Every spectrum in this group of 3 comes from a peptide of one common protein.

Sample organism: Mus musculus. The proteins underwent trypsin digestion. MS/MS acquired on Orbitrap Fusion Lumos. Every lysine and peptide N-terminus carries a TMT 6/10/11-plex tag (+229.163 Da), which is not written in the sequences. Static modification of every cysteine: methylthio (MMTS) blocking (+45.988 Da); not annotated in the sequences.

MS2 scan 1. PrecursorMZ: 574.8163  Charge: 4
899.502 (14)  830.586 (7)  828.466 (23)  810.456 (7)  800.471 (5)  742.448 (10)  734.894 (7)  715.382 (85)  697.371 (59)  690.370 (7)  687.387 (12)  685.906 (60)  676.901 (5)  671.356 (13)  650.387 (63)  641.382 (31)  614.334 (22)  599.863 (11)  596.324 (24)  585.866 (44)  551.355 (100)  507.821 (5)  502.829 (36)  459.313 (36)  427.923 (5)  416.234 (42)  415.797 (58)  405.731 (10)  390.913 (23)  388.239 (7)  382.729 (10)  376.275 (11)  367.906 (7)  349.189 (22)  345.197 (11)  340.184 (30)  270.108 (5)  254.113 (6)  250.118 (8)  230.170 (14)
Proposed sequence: DAPTTLAES(+79.97)PSSPKK [very high]
Fragment ions:
- 230.170: tag ion
- 345.197: b1
- 367.906: y6+++
- 376.275: y1
- 388.239: a2
- 415.797: y3++
- 416.234: b2
- 459.313: y4++
- 502.829: y5++
- 551.355: y6++
- 585.866: y7-H3PO4++
- 596.324: b4-H2O
- 614.334: b4
- 650.387: y8-H3PO4++
- 685.906: y9-H3PO4++
- 687.387: a5
- 690.370: y8-H2O++
- 697.371: b5-H2O
- 715.382: b5
- 734.894: y9++
- 742.448: y10-H3PO4++
- 800.471: a6
- 810.456: b6-H2O
- 828.466: b6
- 830.586: y3
- 899.502: b7

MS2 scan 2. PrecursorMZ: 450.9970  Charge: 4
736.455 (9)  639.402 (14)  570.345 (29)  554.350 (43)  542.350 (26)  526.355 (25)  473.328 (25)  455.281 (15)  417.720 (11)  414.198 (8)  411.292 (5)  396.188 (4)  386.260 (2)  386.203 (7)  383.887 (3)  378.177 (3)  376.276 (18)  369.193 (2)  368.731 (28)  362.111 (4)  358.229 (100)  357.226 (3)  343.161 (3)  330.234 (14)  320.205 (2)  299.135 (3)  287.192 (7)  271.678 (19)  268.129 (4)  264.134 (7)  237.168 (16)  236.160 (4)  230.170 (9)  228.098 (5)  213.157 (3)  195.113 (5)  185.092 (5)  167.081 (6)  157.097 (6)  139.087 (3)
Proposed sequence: GAPVPSTGAPPS(+79.97)PK [very high]
Fragment ions:
- 157.097: int. PS-CO
- 167.081: int. PS-H2O
- 185.092: int. PS
- 195.113: int. PP
- 230.170: tag ion
- 237.168: y2++
- 271.678: y3-H3PO4++
- 287.192: b1
- 320.205: y4-H3PO4++
- 330.234: a2
- 343.161: int. PSTG
- 358.229: b2
- 362.111: int. PPS(+79.97)
- 368.731: y5-H3PO4++
- 369.193: y4++
- 376.276: y1
- 414.198: int. PSTGA
- 417.720: y5++
- 455.281: b3
- 473.328: y2
- 526.355: a4
- 542.350: y3-H3PO4
- 554.350: b4
- 639.402: y4-H3PO4
- 736.455: y5-H3PO4

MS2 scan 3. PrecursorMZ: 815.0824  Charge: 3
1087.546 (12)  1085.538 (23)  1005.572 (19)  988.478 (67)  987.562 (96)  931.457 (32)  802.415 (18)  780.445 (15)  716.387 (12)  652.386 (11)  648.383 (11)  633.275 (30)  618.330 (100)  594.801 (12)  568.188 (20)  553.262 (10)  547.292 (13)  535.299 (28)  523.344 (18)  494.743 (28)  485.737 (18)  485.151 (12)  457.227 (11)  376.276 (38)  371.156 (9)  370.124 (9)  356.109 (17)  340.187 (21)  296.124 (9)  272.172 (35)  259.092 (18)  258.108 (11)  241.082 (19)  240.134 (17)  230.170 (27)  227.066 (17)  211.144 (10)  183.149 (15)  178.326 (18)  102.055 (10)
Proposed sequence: ETSAPSEGVTAVPLEIPPS(+79.97)PR [very high]
Fragment ions:
- 102.055: imm(E)
- 183.149: int. PL-CO
- 211.144: int. PL
- 230.170: tag ion
- 272.172: y2
- 340.187: int. PLE
- 371.156: int. PSEG
- 485.737: y8-H2O++
- 494.743: y8++
- 535.299: y5-H3PO4
- 547.292: b3
- 618.330: b4
- 633.275: y5
- 648.383: y6-H3PO4
- 802.415: b6
- 931.457: b7
- 987.562: y9-H3PO4
- 988.478: b8
- 1085.538: y9
- 1087.546: b9

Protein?
Nascent polypeptide-associated complex subunit alpha, muscle-specific form (Naca, P70670).